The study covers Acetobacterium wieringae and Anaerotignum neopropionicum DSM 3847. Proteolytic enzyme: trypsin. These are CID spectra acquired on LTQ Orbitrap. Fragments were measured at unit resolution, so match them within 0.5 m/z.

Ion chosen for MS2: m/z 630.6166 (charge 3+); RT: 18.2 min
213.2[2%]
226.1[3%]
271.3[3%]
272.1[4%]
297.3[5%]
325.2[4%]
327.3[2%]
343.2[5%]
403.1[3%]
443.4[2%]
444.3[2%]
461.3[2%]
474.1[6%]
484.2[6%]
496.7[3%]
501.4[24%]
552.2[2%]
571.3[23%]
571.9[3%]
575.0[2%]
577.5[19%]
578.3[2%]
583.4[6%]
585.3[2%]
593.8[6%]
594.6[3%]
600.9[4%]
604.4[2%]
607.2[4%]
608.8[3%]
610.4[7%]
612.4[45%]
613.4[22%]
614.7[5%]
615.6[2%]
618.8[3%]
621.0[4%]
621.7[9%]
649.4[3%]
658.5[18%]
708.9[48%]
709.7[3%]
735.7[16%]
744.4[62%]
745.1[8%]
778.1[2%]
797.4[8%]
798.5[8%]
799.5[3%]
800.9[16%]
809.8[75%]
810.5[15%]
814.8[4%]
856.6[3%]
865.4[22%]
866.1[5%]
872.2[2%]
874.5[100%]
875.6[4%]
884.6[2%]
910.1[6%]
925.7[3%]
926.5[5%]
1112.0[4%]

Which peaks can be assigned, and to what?
| m/z | ion |
|---|---|
| 658.5 | y11++ |
| 708.9 | y12++ |
| 744.4 | y13++ |
| 809.8 | y14++ |
| 874.5 | y15++ |
| 910.1 | y16++ |
| 272.1 | b3 |
| 403.1 | b4 |
| 474.1 | b5 |
| 798.5 | y7-H2O |
| 800.9 | y14-H2O++ |
| 865.4 | y15-H2O++ |
| 577.5 | y15-H2O+++ |
| 735.7 | y13-H2O++ or y13-NH3++ |
| 799.5 | y7-H2O iso1 |

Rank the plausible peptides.
#1 AAEMATEQLEENAAHM[+15.9949]K (confidence 99%)

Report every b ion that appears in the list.
b3, b4 and b5.

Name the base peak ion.
Ion: y15++. m/z: 874.5. Corresponds to the last 15 residues (EMATEQLEENAAHMK), charge 2+.

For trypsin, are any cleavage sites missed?
The peptide contains none.

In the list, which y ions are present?
y11, y12, y13, y14, y15 and y16.